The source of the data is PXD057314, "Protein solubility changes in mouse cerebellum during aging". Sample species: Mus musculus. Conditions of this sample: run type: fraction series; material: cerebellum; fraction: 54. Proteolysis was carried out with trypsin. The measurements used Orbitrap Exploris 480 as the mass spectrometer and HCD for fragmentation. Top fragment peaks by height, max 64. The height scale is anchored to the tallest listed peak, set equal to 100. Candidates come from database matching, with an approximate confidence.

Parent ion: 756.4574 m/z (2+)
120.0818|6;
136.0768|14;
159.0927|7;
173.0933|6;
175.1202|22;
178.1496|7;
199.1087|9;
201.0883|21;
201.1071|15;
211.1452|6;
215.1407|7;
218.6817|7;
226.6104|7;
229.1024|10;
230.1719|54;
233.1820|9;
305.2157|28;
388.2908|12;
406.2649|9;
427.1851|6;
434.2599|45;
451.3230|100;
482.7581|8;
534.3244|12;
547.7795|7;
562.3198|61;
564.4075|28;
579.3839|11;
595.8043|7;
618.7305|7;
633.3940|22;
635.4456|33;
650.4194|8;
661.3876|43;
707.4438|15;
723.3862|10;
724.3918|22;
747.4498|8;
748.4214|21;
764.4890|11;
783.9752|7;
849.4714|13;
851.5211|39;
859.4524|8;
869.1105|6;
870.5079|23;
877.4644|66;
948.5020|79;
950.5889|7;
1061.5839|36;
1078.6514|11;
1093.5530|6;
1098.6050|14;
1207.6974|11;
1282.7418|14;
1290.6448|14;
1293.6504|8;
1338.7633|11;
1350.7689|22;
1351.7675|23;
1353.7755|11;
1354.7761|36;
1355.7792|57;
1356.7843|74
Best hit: (tmtpro)-EQVSEAIK(tmtpro) [almost certain, 99%]
Mods: a TMTpro tag on the N-terminus and a TMTpro tag on K8
Formula: C54[13C]14H116N12[15N]4O21
Monoisotopic mass: 1510.8852 Da
Precursor error: +9.9 ppm
Intensity explained: 53%
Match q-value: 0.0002
Species: Mus musculus
Observed mass: 1510.900 Da
Stretches of unproven order: none
Matched peaks:
y1+ 451.3230
y2+ 564.4075
y3+ 635.4456
y4+ 764.4890
y5+ 851.5211
y6+ 950.5889
y7+ 1078.6514
b1+ 434.2599
b2+ 562.3198
b3+ 661.3876
b4+ 748.4214
b5+ 877.4644
b6+ 948.5020
b7+ 1061.5839
b5-H2O+ 859.4524
a1+ 406.2649
a2+ 534.3244
a3+ 633.3940
a5+ 849.4714
prec-H2O++ 747.4498
EA-CO internal 173.0933
EA internal 201.0883
cleaved tag 305.2157